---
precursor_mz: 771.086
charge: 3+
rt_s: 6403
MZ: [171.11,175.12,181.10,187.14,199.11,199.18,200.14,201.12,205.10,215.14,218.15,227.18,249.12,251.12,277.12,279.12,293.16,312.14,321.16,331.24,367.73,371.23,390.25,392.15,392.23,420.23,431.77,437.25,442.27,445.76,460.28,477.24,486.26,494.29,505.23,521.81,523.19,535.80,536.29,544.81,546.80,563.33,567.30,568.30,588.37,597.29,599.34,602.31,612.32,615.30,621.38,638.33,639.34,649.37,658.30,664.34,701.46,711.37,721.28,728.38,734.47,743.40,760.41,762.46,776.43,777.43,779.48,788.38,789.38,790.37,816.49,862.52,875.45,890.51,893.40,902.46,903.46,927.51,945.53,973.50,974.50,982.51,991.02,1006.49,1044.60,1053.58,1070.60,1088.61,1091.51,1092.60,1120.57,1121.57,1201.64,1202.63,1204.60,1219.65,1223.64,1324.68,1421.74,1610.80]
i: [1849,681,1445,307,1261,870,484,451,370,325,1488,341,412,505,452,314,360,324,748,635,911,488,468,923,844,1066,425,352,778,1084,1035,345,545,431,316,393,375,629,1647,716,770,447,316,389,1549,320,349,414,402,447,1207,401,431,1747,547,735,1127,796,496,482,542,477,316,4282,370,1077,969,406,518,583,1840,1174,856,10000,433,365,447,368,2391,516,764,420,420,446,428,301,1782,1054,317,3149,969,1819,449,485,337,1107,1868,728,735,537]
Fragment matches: 171.11 b1, 181.10 int(PT-H2O), 199.11 int(PT), 199.18 int(IL-CO), 200.14 y2-H2O, 201.12 y2-NH3, 218.15 y2, 227.18 int(IL), 249.12 int(FE-CO), 251.12 int(MF-CO), 277.12 int(FE), 279.12 int(MF), 331.24 y3, 371.23 a3, 392.15 int(FED), 437.25 b7-NH3^2, 442.27 y4-H2O, 445.76 b7^2, 460.28 y4, 486.26 int(EDIK), 494.29 b8^2, 505.23 int(FEDI), 523.19 int(MFED), 535.80 b9-H2O^2, 536.29 b4, 544.81 b9^2, 546.80 y9^2, 588.37 y5, 612.32 y10^2, 621.38 a5, 649.37 b5, 701.46 y6, 711.37 y12^2, 816.49 y7, 862.52 a7, 890.51 b7, 927.51 y8-H2O, 945.53 y8, 991.02 b16^2, 1070.60 b9-H2O, 1088.61 b9, 1092.60 y9, 1201.64 b10-H2O, 1202.63 b10-NH3, 1219.65 b10, 1223.64 y10, 1324.68 y11, 1421.74 y12, 1610.80 b13
Top hit: (+57.02)-LLDHILQPTMFEDIKEIAK
Confidence in the match: about even
Other candidates: LLDH(+57.02)ILQPTMFEDIKEIAK - less likely
The peaks do not settle the modification site.

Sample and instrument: Species: Bombyx mori. Sample conditions: material: whole animal; time: pupa, day 3 post-pupation; stage: pupa. The enzyme used for digestion was trypsin. Instrument and fragmentation method: Orbitrap Exploris 480, HCD.